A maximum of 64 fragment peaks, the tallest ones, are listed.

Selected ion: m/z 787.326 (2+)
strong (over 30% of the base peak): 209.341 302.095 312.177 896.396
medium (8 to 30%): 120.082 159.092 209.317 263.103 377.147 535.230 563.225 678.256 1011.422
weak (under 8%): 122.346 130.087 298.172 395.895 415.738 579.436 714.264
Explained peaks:
y10 896.396
y2 312.177
y11 1011.422
b6 678.256
b4 377.147
a5 535.230
b5 563.225
Imm-F 120.082
int(FD) 263.103
Imm-W 159.092
Peptide: GGFDWDPSGGGGGDHR (0.90)
Modifications: none
Calculated monoisotopic mass: 1572.6342 Da
Bonds covered: 4 of 15
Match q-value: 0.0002
Order not fixed by the main ion series: G1-D4, P7-D14, H15-R16

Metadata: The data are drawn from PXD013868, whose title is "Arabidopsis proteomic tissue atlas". The sample derives from Arabidopsis thaliana. Conditions of this sample: strain: Columbia-0; genotype: wild type. The proteins underwent trypsin digestion. Data were collected with HCD fragmentation on Q Exactive HF.